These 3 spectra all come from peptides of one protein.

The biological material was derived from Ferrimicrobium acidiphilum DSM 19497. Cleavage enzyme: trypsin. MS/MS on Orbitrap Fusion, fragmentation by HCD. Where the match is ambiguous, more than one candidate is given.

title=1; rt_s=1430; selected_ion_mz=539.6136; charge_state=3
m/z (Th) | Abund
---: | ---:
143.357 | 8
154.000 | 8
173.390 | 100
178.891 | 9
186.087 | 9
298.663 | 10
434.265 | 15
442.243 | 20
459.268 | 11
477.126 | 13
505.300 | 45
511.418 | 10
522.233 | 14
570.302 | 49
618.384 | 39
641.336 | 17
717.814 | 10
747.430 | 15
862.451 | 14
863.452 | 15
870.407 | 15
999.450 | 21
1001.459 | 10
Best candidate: RDLGQANDEIATSVK
Conf.: 99%
Fragment matches: 186.087 (int GQ), 434.265 (y4), 442.243 (b4), 505.300 (y5), 570.302 (b5), 618.384 (y6), 641.336 (b6), 747.430 (y7), 862.451 (y8), 863.452 (y8 M+1), 870.407 (b8), 999.450 (b9)

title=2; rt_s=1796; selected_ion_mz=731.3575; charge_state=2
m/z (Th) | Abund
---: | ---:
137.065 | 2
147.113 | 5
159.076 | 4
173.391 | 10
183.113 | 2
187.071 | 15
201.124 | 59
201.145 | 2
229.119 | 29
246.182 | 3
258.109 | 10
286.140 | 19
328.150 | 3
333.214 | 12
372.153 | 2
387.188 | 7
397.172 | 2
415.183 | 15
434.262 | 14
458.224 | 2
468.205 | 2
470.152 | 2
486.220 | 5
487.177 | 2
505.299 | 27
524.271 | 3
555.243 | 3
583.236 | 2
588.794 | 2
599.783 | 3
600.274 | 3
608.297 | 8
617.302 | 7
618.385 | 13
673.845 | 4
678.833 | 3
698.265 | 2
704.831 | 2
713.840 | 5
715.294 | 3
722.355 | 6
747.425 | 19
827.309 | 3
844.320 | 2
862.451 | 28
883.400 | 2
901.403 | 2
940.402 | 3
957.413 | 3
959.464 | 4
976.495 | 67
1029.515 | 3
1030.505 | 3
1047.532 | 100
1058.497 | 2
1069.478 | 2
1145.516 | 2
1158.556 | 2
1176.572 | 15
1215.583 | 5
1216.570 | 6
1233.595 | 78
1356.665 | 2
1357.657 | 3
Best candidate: DLGQ(deam)ANDEIATSVK
Conf.: 99%
Fragment matches: 147.113 (y1), 159.076 (int GQ(deam)-CO), 187.071 (int GQ(deam)), 201.124 (a2), 229.119 (b2), 246.182 (y2), 258.109 (int GQ(deam)A), 286.140 (b3), 333.214 (y3), 372.153 (int GQ(deam)AN), 387.188 (a4), 397.172 (b4-H2O), 415.183 (b4), 434.262 (y4), 458.224 (a5), 468.205 (b5-H2O), 486.220 (b5), 505.299 (y5), 524.271 (y10++), 583.236 (b6-NH3), 588.794 (y11++), 608.297 (y12-H2O++), 617.302 (y12++), 618.385 (y6), 673.845 (y13++), 698.265 (b7-NH3), 715.294 (b7), 722.355 (parent-H2O++), 747.425 (y7), 827.309 (b8-NH3), 862.451 (y8), 957.413 (b9), 959.464 (y9-NH3), 976.495 (y9), 1029.515 (y10-H2O), 1030.505 (y10-NH3), 1047.532 (y10), 1158.556 (y11-H2O), 1176.572 (y11), 1215.583 (y12-H2O), 1216.570 (y12-NH3), 1233.595 (y12)

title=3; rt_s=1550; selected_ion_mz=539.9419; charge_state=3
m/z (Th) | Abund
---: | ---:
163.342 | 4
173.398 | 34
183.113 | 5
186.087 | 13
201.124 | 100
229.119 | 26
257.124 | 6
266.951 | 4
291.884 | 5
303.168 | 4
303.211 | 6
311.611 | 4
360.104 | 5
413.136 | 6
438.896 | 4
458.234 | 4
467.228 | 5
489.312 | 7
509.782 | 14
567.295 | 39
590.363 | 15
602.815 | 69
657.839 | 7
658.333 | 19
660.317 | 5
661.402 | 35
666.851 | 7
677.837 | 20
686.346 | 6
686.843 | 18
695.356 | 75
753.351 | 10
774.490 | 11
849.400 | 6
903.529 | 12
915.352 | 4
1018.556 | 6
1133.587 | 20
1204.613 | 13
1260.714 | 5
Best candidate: DLGQAN(deam)DEIATSVKR
Conf.: 99%
Fragment matches: 186.087 (int GQ), 201.124 (a2), 229.119 (b2), 257.124 (int GQA), 303.211 (y2), 360.104 (int N(deam)DE), 467.228 (b5-H2O), 489.312 (y4), 509.782 (y9++), 567.295 (y10++), 590.363 (y5), 602.815 (y11++), 657.839 (y12-H2O++), 658.333 (y12-NH3++), 661.402 (y6), 666.851 (y12++), 686.346 (y13-H2O++), 686.843 (y13-NH3++), 695.356 (y13++), 774.490 (y7), 903.529 (y8), 1018.556 (y9), 1133.587 (y10), 1204.613 (y11)

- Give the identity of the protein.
  Inorganic pyrophosphatase (ppa, A0A0D8FST2).

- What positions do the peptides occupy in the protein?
  RDLGQANDEIATSVK (142-156), DLGQANDEIATSVK (143-156), DLGQANDEIATSVKR (143-157).

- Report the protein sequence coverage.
  Sequence coverage: 16/160 residues, 10%.